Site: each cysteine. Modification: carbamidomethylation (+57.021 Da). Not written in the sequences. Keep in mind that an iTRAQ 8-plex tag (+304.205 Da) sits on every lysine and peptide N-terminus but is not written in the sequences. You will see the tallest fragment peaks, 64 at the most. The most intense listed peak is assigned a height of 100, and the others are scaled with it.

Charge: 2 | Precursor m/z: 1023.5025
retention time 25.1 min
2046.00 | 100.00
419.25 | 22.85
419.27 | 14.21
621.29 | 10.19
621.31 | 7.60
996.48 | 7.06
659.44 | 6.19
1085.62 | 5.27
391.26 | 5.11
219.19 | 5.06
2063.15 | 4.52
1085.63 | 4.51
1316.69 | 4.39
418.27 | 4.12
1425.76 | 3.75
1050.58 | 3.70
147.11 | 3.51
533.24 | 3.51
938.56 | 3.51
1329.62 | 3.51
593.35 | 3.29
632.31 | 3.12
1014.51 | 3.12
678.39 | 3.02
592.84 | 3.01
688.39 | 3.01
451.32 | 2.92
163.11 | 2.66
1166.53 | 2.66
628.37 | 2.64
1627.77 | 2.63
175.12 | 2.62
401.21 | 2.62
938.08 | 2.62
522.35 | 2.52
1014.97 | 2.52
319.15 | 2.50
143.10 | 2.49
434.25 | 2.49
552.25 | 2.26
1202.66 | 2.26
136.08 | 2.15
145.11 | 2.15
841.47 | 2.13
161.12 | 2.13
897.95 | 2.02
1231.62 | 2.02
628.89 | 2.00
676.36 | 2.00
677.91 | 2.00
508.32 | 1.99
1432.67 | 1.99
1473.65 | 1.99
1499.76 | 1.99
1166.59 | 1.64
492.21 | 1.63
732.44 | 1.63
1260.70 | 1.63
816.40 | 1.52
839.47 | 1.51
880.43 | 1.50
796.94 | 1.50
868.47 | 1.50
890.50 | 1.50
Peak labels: 136.08 (immonium Y) | 175.12 (y1) | 391.26 (a1) | 419.25 (b1) | 533.24 (y6-NH3) | 621.29 (y7) | 996.48 (y10) | 1014.51 (precursor-H2O^2+) | 1166.59 (y12) | 1329.62 (y13) | 1425.76 (b11) | 1627.77 (y17)
Ranking:
  NPGGSYAVIFDAGSSGSR (confidence 0.90)
Modified residues: only the fixed ones
Precursor error: -10.6 ppm
Intensity explained: 21%
Cleavages seen: 6 of 17
Neutral mass: 2044.990 Da
Stretches of unproven order: P2-S5, A7-V8, I9-D11, A12-S17

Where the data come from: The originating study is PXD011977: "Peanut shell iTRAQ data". Sample: Arachis hypogaea. Conditions of this sample: run type: fraction series; material: shell; extract: high-pH reversed-phase peptide fraction; itraq channels: mixed treatment conditions. Protease used: trypsin. Measured on TripleTOF 5600.